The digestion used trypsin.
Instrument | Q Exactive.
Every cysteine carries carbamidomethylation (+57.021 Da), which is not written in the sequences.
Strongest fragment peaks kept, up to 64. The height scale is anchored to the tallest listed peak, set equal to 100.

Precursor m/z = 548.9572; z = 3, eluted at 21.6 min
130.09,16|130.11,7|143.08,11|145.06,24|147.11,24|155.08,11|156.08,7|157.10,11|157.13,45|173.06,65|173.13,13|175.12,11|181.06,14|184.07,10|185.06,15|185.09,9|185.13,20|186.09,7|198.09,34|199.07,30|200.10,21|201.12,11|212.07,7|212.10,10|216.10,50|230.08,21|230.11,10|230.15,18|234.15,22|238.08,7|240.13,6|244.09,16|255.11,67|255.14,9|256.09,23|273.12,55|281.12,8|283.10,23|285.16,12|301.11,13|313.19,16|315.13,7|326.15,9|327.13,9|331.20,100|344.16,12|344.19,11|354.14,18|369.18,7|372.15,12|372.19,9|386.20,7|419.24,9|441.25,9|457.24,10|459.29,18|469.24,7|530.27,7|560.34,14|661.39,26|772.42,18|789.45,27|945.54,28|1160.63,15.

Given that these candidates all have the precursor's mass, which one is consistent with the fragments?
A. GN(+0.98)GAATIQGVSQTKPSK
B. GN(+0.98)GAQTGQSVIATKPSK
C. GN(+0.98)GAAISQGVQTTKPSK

Candidate C: GN(+0.98)GAAISQGVQTTKPSK. Tally of matched b and y ions: 10 for A, 9 for B and 14 for C.

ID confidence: confident, 98%
Annotation: 331.20 y3, 173.06 b2, 273.12 a4, 216.10 internal SQ, 157.13 internal AI-CO, 198.09 internal SQ-H2O, 945.54 y9, 789.45 y7, 661.39 y6, 147.11 y1, 145.06 a2, 283.10 b4-H2O, 234.15 y2, 200.10 internal GAA, 230.08 b3, 185.13 internal AI, 772.42 y7-NH3, 459.29 y4, 354.14 b5-H2O, 230.15 y4++, 244.09 internal N(+0.98)GA, 313.19 y3-H2O, 130.09 y1-NH3, 1160.63 y11, 560.34 y5, 173.13 internal IS-CO, 301.11 b4, 285.16 internal QGV, 372.15 b5, 344.16 a5, 143.08 internal AA, 201.12 internal IS, 157.10 y3-H2O++, 212.10 internal QT-H2O, 230.11 internal QT, 185.09 internal PS, 372.19 internal SQGV, 212.07 b3-H2O, 186.09 internal QG, 386.20 internal ISQG, 315.13 internal N(+0.98)GAA